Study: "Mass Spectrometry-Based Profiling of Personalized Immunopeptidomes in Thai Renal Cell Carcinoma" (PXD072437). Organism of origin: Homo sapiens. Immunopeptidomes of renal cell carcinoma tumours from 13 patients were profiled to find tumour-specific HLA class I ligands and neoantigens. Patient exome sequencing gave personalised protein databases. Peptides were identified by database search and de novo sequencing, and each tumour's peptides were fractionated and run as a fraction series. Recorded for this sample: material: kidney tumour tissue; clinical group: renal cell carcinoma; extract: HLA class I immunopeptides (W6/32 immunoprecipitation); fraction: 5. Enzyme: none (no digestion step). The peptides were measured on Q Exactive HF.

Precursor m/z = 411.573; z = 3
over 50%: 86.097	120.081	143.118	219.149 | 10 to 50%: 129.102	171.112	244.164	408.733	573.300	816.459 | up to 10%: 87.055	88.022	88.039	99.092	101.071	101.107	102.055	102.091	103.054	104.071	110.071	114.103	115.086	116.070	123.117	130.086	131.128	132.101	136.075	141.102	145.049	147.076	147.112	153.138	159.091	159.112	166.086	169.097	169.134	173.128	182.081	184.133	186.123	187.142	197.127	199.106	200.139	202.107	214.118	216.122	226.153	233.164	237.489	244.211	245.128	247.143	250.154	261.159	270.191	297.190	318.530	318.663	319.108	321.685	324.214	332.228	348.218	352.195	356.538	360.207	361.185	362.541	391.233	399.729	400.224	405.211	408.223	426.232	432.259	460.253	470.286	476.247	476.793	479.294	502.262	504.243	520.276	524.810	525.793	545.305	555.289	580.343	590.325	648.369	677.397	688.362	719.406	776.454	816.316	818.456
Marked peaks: 86.097 is imm(L/I); 101.107 is imm(K); 102.055 is imm(E); 120.081 is imm(F); 129.102 is y1-H2O; 130.086 is y1-NH3; 141.102 is int(PA-CO); 143.118 is a2; 147.112 is y1; 169.097 is int(PA); 169.134 is int(VP-CO); 171.112 is b2; 197.127 is int(VP); 200.139 is int(AK); 219.149 is int(FV-CO); 226.153 is y2-H2O; 233.164 is int(LF-CO); 244.164 is y2; 245.128 is int(FP); 247.143 is int(FV); 261.159 is int(LF); 297.190 is int(PAK); 348.218 is b7-H2O++; 360.207 is y6++; 391.233 is y3; 399.729 is y7-H2O++; 400.224 is y7-NH3++; 405.211 is int(KEF); 408.733 is y7++; 426.232 is int(PAKE); 476.247 is int(AKEF); 502.262 is y4-H2O; 520.276 is y4; 573.300 is int(PAKEF); 648.369 is y5; 719.406 is y6; 816.459 is y7
Top candidate: GLFVPAKEFPK
Estimated confidence: 99%
Other possibilities: nothing close
Explained intensity: 79%
Bond coverage: 8 of 10
From protein: Threonine synthase-like 1 (THNSL1, Q8IYQ7)
Position in protein: 264-274
Residues whose order the peaks leave open: G1-L2, F3-V4